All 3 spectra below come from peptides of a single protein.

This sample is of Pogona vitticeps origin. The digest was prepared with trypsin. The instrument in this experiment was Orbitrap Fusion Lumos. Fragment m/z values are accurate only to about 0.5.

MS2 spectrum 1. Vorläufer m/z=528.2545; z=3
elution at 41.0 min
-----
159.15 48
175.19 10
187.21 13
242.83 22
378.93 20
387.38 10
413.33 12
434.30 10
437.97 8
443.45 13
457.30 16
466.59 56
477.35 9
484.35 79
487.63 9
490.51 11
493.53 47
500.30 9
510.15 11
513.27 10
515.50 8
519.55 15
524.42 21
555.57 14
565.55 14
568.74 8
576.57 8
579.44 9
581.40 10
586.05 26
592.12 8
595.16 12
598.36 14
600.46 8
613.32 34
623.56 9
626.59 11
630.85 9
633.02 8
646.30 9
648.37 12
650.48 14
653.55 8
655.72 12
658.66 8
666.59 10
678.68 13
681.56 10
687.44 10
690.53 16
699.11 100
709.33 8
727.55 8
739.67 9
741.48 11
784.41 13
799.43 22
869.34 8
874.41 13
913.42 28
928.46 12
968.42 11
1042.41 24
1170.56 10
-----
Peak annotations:
mz,ion
175.19,y1
387.38,y3
484.35,y4
242.83,y4++
613.32,y5
799.43,y6
928.46,y7
1042.41,y8
1170.56,y9
586.05,y9++
650.48,y10++
699.11,y11++
466.59,y11+++
187.21,b2
413.33,b4
784.41,b7
159.15,imm W
Likeliest peptide: SVPEKNEWEPPDR
Reliability: 99%
Alternative assignments: none found

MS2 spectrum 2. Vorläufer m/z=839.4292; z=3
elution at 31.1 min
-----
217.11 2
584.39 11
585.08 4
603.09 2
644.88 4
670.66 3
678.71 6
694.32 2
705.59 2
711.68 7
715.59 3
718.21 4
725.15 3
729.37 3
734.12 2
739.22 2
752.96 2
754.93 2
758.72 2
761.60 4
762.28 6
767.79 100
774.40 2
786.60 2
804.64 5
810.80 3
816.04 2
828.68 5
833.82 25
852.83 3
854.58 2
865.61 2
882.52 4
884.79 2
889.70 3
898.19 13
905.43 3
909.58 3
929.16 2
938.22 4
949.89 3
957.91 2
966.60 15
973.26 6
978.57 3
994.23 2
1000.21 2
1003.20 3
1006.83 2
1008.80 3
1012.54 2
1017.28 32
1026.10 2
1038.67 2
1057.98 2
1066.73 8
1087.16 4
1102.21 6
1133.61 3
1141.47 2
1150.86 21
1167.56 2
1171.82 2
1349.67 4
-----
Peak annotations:
mz,ion
1167.56,y10
584.39,y10++
898.19,y16++
966.60,y17++
1017.28,y18++
1066.73,y19++
1102.21,y20++
1150.86,y21++
767.79,y21+++
217.11,b2
978.57,b9
1349.67,b13
Likeliest peptide: SEPAVTHQKAQGDQHVNRTSLGR
Reliability: 99%
Alternative assignments: none found

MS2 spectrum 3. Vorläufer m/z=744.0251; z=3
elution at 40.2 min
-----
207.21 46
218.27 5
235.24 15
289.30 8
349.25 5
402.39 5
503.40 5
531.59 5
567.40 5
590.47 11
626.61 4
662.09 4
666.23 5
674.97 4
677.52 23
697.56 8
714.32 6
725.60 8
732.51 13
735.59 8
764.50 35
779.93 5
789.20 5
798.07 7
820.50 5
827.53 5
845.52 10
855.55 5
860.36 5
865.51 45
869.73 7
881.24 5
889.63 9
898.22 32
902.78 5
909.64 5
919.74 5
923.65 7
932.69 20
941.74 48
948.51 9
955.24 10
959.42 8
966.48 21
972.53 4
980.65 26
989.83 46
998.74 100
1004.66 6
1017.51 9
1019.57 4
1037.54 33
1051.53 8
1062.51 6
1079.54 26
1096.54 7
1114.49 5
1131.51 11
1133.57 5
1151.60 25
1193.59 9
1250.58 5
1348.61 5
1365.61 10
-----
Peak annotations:
mz,ion
218.27,y2
289.30,y3
402.39,y4
503.40,y5
590.47,y6
677.52,y7
764.50,y8
865.51,y9
980.65,y10
1037.54,y11
1151.60,y12
869.73,y17++
898.22,y18++
941.74,y19++
998.74,y20++
235.24,b2
349.25,b3
966.48,b9
1079.54,b10
1193.59,b11
1250.58,b12
1365.61,b13
1019.57,y11-H2O
1133.57,y12-H2O
567.40,y12-H2O++
932.69,y19-H2O++
948.51,b9-H2O
1062.51,b10-NH3
855.55,b17-H2O++
207.21,a2
1051.53,a10
Likeliest peptide: SFNSGSRETLNGDTSSSTLAAK
Reliability: 99%
Alternative assignments: none found

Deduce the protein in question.
Sorbin and SH3 domain-containing protein 2 isoform X1 (SORBS2, A0ABM5GIG9).